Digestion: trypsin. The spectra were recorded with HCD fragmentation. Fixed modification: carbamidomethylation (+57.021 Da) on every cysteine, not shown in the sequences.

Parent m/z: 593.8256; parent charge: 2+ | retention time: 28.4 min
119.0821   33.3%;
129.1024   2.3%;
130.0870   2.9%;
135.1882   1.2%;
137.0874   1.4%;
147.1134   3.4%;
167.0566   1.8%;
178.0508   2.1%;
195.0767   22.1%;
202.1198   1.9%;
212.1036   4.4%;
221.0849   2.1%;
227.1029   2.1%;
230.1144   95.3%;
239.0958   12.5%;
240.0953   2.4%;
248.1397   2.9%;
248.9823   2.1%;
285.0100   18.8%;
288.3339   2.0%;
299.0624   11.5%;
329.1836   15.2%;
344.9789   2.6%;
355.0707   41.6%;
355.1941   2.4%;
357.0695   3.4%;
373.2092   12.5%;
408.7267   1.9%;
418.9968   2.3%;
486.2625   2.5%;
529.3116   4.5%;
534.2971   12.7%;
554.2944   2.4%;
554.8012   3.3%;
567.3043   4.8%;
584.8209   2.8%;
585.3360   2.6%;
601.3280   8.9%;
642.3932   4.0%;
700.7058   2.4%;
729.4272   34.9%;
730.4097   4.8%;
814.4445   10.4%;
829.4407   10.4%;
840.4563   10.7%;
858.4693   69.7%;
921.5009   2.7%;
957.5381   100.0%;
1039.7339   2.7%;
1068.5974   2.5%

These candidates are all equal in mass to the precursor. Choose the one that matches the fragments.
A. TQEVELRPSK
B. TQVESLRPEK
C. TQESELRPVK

(B)

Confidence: high
Peak assignments:
y8+ 957.5381
b2+ 230.1144
y7+ 858.4693
y6+ 729.4272
b3+ 329.1836
y9-H2O++ 534.2971
y3+ 373.2092
y7-H2O+ 840.4563
b7+ 814.4445
y4+ 529.3116
b2-H2O+ 212.1036
y5+ 642.3932
y1+ 147.1134
y1-NH3+ 130.0870
parent-H2O++ 584.8209
y1-H2O+ 129.1024
PE internal 227.1029
a2+ 202.1198